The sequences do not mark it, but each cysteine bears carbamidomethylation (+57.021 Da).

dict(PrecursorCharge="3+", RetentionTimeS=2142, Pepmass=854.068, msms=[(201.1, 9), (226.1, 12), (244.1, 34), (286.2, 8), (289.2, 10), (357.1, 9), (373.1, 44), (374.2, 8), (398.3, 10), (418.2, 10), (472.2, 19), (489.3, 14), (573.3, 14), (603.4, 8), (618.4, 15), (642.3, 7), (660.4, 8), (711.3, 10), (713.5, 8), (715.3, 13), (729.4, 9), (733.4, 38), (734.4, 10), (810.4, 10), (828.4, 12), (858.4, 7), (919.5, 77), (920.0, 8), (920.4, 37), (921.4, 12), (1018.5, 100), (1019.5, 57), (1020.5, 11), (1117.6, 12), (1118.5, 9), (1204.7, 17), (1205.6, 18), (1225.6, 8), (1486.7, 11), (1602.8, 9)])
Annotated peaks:
226.1 b2-H2O
244.1 b2
289.2 y2
373.1 b3
374.2 b3 13C
418.2 y3
472.2 b4
489.3 y4
573.3 b5
618.4 y5
642.3 b6-H2O
660.4 b6
713.5 b14-H2O 2+
715.3 y6-H2O or y12 2+
729.4 b7-H2O
733.4 y6
734.4 y6 13C
828.4 b8-H2O
858.4 y15 2+
919.5 y7
1018.5 y8
1019.5 y8 13C
1117.6 y9
1118.5 y9 13C
1204.7 y10
1486.7 y13
Leading candidate: DQEVTSSVIDGPQSVVWDEAENR
Assignment confidence: 99%
Modified residues: none
Intensity explained: 77%
Bond coverage: 16 of 22
Protein match: Ornithine carbamoyltransferase (Nmar_0397, A9A594)
Organism: Nitrosopumilus maritimus
Precursor neutral mass: 2559.182 Da
Residues the ladder does not order: D1-Q2, S7-V8, I9-D10, G11-Q13, N22-R23

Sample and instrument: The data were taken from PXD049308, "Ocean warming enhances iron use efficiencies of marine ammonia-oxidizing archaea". Organism: Nitrosopumilus maritimus SCM1. Conditions of this sample: strain: SCM1; material: whole cells; medium: trace metal clean medium with 1 mM ammonia. Peptides were produced with trypsin as the protease. The spectra were recorded on Orbitrap Fusion. Expect fragment mass errors of up to 0.5 m/z.